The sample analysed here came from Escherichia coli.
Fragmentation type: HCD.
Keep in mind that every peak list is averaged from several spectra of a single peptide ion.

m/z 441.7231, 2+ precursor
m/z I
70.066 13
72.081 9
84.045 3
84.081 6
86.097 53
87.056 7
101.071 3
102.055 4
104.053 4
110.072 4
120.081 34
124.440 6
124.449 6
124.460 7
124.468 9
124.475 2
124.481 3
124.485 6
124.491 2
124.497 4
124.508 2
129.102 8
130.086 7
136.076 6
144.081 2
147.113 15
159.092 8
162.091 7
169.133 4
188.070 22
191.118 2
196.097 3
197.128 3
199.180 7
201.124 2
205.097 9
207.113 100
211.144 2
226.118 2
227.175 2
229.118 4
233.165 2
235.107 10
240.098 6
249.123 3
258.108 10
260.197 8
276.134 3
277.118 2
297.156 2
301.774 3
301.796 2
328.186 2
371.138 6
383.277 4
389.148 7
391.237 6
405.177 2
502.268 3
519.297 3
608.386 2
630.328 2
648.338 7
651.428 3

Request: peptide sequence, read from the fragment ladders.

Precursor: m/z 441.7231; charge: 2+; neutral mass: 881.432 Da.

y series (read from the C-terminus; start 19.018, water plus a proton):
y1 147.113: +128.095 = K
y2 260.197: +113.084 = L/I
y3 391.237: +131.040 = M
y4 519.297: +128.060 = Q
y5 648.338: +129.041 = E
The gap from the last y ion to the whole peptide (MH+) is 234.10, which corresponds to perhaps A + Y, or F + S, or H + P (order unknown)

From these steps alone: [234.10]EQMLK. L = Leu or Ile.

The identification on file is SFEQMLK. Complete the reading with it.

SF weighs 234.100, for the gap of 234.10.
Whole peptide: calculated 881.432 Da, measured 881.432.

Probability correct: 0.99
Peak assignments: a2+ (207.113); imm L/I (86.097); imm F (120.081); y1+ (147.113); b2+ (235.107); int. EQ (258.108); y2+ (260.197); y1-H2O+ (129.102); int. EQM (389.148); y1-NH3+ (130.086); y5+ (648.338); imm K-NH3 (84.081); int. EQM-H2O (371.138); y3+ (391.237); int. EQ-H2O (240.098); imm M (104.053); imm E (102.055); imm E-H2O (84.045); imm Q (101.071); y4-NH3+ (502.268); y4+ (519.297); int. FE-CO (249.123); y5-H2O+ (630.328); int. FEQ (405.177); int. FE (277.118)